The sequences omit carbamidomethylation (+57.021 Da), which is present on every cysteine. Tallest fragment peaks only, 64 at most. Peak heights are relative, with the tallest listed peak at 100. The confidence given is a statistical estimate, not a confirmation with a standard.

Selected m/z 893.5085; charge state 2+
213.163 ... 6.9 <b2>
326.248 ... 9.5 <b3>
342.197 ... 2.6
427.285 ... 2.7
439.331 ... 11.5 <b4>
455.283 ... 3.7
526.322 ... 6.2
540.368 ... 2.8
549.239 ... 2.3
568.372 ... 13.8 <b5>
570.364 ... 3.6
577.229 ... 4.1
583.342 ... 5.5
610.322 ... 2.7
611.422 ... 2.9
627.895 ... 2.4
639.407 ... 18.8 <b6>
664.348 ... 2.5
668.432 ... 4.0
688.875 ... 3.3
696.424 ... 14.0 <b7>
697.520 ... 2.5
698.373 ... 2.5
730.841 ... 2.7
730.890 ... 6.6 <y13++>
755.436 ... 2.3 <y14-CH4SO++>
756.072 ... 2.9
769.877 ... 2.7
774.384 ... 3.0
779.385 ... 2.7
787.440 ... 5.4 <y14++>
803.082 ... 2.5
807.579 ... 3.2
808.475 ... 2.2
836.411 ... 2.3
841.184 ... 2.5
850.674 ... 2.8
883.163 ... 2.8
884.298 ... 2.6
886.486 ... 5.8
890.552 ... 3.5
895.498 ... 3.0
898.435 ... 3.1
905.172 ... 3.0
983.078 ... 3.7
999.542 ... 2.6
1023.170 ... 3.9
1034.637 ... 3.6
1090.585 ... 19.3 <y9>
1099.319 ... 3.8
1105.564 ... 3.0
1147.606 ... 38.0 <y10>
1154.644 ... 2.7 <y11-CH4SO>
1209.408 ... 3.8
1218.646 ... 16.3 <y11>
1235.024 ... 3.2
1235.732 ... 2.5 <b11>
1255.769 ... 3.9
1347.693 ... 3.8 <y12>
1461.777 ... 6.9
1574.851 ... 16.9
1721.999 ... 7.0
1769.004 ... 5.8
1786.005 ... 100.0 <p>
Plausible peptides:
* VLLLEAGPK[hydroxyisobutyryl]DLLM[Oxidation]GSK, low
* VLLLEAGPKDLLM[Oxidation]GSK[hydroxyisobutyryl], low
The doubt is over which residue is modified.
From protein: Choline dehydrogenase, mitochondrial (Chdh, Q8BJ64); Location: 69-84; Measured neutral mass: 1785.002 Da

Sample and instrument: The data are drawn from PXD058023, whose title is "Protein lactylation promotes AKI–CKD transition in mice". Source species: Mus musculus. Recorded for this sample: material: kidney. Protein digestion was performed with trypsin. The mass spectrometer was timsTOF Pro. Fragment m/z values are singly charged equivalents where a charge could be assigned, and as recorded otherwise.